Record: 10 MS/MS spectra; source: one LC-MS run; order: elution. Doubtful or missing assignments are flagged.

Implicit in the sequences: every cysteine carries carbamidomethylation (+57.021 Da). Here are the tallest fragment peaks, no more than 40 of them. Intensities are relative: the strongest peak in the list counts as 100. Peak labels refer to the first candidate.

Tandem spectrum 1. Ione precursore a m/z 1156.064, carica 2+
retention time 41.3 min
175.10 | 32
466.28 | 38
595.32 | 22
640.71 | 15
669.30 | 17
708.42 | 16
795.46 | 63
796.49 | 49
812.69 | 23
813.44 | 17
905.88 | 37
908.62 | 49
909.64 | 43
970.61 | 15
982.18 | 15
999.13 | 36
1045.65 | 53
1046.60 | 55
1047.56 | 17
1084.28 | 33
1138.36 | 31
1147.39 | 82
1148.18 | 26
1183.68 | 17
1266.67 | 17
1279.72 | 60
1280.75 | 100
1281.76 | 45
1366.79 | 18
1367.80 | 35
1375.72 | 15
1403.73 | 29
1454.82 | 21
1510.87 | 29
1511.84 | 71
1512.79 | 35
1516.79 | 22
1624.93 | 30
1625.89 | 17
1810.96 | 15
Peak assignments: none
ID: none found

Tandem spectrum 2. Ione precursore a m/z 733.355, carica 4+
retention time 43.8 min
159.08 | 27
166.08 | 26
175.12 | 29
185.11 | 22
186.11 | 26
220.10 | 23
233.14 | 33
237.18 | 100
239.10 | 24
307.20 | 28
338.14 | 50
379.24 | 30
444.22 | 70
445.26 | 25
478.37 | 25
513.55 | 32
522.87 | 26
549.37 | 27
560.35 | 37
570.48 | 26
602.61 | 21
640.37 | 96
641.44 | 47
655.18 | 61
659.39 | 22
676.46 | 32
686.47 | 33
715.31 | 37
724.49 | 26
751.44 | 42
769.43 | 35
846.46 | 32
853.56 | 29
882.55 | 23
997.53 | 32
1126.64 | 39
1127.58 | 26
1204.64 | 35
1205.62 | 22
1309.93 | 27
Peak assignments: {"237.18": "b2", "640.37": "y5", "444.22": "y3", "338.14": "b3", "641.44": "y5 iso1", "751.44": "b15-H2O^2 or y6-H2O", "1126.64": "y9", "769.43": "y6", "997.53": "y8", "307.20": "y2", "1127.58": "y9 iso1", "570.48": "b11-H2O^2", "522.87": "b10^2", "445.26": "y3 iso1", "478.37": "a5", "882.55": "y7"}
ID: VHTPANATHDIFGTGQGVEDIEPVHCK picked at isotope +1 (0.85)
Elemental formula: C126H193N37O42S
Protein's organism: Trypanosoma brucei

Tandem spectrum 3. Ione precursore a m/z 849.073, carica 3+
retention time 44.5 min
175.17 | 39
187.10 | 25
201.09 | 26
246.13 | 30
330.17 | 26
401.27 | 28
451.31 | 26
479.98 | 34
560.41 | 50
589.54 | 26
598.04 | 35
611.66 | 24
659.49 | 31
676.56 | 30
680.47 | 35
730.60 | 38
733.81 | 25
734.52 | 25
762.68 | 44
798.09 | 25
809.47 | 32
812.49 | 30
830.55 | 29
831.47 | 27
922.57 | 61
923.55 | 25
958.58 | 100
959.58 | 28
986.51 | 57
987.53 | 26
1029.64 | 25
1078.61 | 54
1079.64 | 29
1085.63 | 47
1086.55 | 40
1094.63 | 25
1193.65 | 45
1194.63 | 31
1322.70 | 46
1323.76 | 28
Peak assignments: {"922.57": "y7", "986.51": "b9", "1078.61": "y9", "1085.63": "b10", "1322.70": "y11", "1193.65": "y10", "762.68": "b14^2", "1086.55": "b10 iso1", "175.17": "y1", "730.60": "y12^2", "680.47": "y5", "809.47": "y6", "1194.63": "y10 iso1", "676.56": "b12^2", "1079.64": "y9 iso1", "1323.76": "y11 iso1", "987.53": "b9 iso1", "451.31": "y3", "923.55": "y7 iso1", "733.81": "b13^2", "611.66": "b11^2"}
ID: GLNDDSRVEVHEDGVLENDIYR picked at isotope +1 (0.80) or GLN[Deamidated]DDSRVEVHEDGVLENDIYR (0.10)
A deamidated peptide is hard to tell from a heavier isotope of the unmodified one.

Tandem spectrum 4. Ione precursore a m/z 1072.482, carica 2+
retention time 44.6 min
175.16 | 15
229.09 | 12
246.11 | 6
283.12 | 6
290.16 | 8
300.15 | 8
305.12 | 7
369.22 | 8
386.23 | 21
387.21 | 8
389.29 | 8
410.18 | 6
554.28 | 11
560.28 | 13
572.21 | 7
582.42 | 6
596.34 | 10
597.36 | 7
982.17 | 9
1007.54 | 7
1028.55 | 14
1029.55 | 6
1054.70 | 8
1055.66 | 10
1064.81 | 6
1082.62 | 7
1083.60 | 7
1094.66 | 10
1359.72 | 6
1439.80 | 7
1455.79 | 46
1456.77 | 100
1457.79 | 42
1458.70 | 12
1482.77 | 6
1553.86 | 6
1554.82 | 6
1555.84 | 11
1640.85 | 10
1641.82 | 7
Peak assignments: {"1455.79": "y12", "386.23": "y3", "175.16": "y1", "229.09": "b3", "596.34": "y5", "300.15": "b4", "369.22": "y3-NH3", "1082.62": "y9", "572.21": "b6-NH3", "283.12": "b4-NH3"}
ID: NGGACEVPFEENNEPIPNR picked at isotope +1 (0.65) or NGGACEVPFEENNEPIPN[Deamidated]R (0.10) or NGGACEVPFEENN[Deamidated]EPIPNR (0.10) or NGGACEVPFEEN[Deamidated]NEPIPNR (0.05)
Protein's organism: Trypanosoma brucei

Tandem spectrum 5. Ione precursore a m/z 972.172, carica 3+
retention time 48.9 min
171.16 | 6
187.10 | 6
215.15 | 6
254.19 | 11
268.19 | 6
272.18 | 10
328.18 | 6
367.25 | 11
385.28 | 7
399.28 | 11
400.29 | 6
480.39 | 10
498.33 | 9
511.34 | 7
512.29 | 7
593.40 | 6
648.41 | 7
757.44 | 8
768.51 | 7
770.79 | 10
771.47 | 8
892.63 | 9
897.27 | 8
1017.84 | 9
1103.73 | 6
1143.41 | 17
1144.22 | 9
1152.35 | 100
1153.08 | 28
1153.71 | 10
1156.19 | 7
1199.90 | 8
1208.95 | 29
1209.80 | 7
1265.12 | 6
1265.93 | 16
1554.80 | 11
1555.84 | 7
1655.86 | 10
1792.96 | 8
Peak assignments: {"1152.35": "y20^2", "1208.95": "y21^2", "1554.80": "y13", "254.19": "b3-H2O", "367.25": "b4-H2O", "272.18": "b3", "480.39": "b5-H2O", "1655.86": "y14", "1017.84": "y17^2", "892.63": "y7", "498.33": "b5", "897.27": "y15^2", "1792.96": "y15", "1199.90": "y21-H2O^2", "385.28": "b4", "1555.84": "y13 iso1", "768.51": "y20^3", "593.40": "b6-H2O", "1265.12": "y22^2", "171.16": "b2"}
ID: VATILLPGDLQHTSTTEEDKAQQYVR picked at isotope +1 (0.90)
Elemental formula: C126H205N35O44
Protein's organism: Trypanosoma brucei

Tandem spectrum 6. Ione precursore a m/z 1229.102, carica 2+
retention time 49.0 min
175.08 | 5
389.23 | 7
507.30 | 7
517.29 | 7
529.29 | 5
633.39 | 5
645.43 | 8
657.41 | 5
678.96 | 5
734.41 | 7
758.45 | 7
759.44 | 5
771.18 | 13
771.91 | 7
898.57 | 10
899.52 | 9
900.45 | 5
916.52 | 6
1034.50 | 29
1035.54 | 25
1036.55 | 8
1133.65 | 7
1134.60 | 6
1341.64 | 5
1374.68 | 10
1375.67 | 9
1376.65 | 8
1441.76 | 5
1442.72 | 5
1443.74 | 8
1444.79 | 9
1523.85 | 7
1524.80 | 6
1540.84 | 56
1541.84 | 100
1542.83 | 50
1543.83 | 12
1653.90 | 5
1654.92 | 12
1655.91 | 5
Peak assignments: {"1540.84": "y14", "1034.50": "y9", "771.18": "y14^2", "898.57": "b9-H2O", "1444.79": "y13 iso1", "1443.74": "y13", "1523.85": "y14-NH3", "1133.65": "y10", "916.52": "b9", "1524.80": "y14-NH3 iso1", "1134.60": "y10 iso1", "1653.90": "y15", "657.41": "b7-H2O", "175.08": "y1", "529.29": "b6-H2O"}
ID: GTPYGAQQLPPNVVPSSMEEAQR picked at isotope +1 (0.85)
Elemental formula: C105H166N30O36S
Protein's organism: Trypanosoma brucei

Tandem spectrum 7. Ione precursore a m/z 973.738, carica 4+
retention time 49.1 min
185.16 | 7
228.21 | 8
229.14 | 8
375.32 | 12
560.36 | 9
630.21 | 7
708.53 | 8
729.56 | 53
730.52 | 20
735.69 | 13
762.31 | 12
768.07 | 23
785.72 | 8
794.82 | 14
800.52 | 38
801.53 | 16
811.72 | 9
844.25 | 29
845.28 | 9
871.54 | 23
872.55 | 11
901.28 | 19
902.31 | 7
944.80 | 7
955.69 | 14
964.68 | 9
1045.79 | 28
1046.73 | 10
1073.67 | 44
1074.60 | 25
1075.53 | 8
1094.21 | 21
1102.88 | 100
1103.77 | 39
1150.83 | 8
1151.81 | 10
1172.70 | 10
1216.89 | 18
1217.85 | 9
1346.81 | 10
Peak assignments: {"1102.88": "b22^2 or y22^2", "729.56": "y7", "1073.67": "y11", "800.52": "y8", "844.25": "b17^2", "1045.79": "b21^2", "1074.60": "y11 iso1", "871.54": "y9", "768.07": "b23^3", "730.52": "y7 iso1", "1216.89": "b24^2", "801.53": "y8 iso1", "794.82": "b16^2", "735.69": "b22^3", "375.32": "y3", "872.55": "y9 iso1", "1346.81": "y14", "1172.70": "y12", "811.72": "b24^3", "708.53": "b14^2", "1150.83": "b12", "944.80": "b19^2"}
ID: IICGTHGAGIVAHQTAVNSSDNPMLSSVTTAAPAADLSR picked at isotope +1 (0.60) or IICGTHGAGIVAHQTAVN[Deamidated]SSDNPMLSSVTTAAPAADLSR (0.10) or IICGTHGAGIVAHQTAVNSSDN[Deamidated]PMLSSVTTAAPAADLSR (0.10)

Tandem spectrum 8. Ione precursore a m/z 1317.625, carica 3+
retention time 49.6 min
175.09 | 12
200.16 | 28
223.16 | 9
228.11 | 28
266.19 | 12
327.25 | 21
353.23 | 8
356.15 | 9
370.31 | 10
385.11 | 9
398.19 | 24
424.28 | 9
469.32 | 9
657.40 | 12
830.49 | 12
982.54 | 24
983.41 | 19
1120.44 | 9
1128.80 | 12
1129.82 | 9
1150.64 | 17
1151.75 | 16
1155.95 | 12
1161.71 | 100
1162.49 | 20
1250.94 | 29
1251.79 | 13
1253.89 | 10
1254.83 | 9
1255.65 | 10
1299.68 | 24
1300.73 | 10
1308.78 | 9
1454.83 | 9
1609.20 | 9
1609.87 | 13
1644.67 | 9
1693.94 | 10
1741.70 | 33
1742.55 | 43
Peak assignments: {"1161.71": "y31^3", "1741.70": "y31^2", "1250.94": "y22^2", "200.16": "a2", "228.11": "b2", "1299.68": "y23-H2O^2", "398.19": "b4", "327.25": "b3", "830.49": "y7", "266.19": "y4^2", "175.09": "y1", "370.31": "a4", "1308.78": "y23^2", "1454.83": "y25^2", "469.32": "b5", "1644.67": "y29^2", "1609.20": "y28^2"}
ID: NIVAAPPAPLVYEDPAECDDSEVQ[Deamidated]DTAHDEAVEVKR (0.50) or NIVAAPPAPLVYEDPAECDDSEVQDTAHDEAVEVKR picked at isotope +1 (0.20)
A deamidated peptide is hard to tell from a heavier isotope of the unmodified one.

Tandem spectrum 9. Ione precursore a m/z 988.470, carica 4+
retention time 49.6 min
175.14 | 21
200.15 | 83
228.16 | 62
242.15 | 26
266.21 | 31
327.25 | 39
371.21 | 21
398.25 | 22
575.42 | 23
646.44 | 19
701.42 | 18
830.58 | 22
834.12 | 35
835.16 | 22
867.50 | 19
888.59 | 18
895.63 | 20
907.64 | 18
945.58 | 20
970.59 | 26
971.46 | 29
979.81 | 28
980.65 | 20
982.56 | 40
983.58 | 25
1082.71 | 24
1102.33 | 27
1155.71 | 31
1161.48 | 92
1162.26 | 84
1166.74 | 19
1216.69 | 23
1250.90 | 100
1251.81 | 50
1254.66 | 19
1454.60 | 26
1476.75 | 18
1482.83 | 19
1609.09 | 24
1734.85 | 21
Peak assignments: {"1250.90": "y22^2", "1161.48": "y31^3", "200.15": "a2", "228.16": "b2", "327.25": "b3", "834.12": "y22^3", "266.21": "y4^2", "1102.33": "y19^2", "1454.60": "y25^2", "1609.09": "y28^2", "1082.71": "y9", "830.58": "y7", "398.25": "b4", "175.14": "y1", "945.58": "y8", "646.44": "b7-NH3", "1166.74": "y20^2", "1254.66": "y11", "701.42": "y6"}
ID: NIVAAPPAPLVYEDPAECDDSEVQDTAHDEAVEVKR picked at isotope +1 (0.55) or NIVAAPPAPLVYEDPAECDDSEVQ[Deamidated]DTAHDEAVEVKR (0.30)
A deamidated peptide is hard to tell from a heavier isotope of the unmodified one.
Protein's organism: Trypanosoma brucei

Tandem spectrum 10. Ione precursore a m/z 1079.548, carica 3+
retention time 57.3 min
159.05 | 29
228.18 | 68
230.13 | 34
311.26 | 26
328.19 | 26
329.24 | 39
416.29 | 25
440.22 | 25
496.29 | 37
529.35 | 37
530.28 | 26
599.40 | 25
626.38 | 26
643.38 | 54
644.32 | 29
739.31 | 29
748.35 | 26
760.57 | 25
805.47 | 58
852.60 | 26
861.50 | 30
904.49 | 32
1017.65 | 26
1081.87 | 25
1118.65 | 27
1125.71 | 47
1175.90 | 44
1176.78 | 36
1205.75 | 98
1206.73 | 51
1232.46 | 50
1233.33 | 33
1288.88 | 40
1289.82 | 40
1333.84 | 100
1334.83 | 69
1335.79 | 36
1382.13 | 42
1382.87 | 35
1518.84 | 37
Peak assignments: {"1333.84": "y12", "1205.75": "y11", "1334.83": "y12 iso1", "228.18": "b2", "805.47": "y7", "643.38": "b5", "1206.73": "y11 iso1", "329.24": "b3", "1518.84": "y13-NH3", "529.35": "b9^2", "496.29": "y4", "904.49": "y8", "159.05": "Imm-W", "644.32": "b5 iso1", "1118.65": "y10", "626.38": "b5-NH3", "311.26": "b3-H2O", "1017.65": "y9", "852.60": "b7-NH3 or y15-NH3^2", "748.35": "y6", "440.22": "b4-NH3", "1081.87": "y20-H2O^2"}
ID: INTQWLLTSGTTEANAW[Oxidation]KSTLVGHDTFTK (0.15) or INTQW[Oxidation]LLTSGTTEANAWKSTLVGHDTFTK (0.15)
Localization is not certain.

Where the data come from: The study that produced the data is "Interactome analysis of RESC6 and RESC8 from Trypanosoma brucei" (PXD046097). This one is from Trypanosoma brucei. Experimental condition: strain: procyclic form 29-13; material: mitochondrial extract; extract: streptavidin pulldown of biotinylated proteins; genotype: RESC8-TurboID, RESC14 RNAi. Enzyme: trypsin. Instrument = Orbitrap Fusion Lumos; fragmentation = HCD. Fragments were measured at unit resolution, so match them within 0.5 m/z.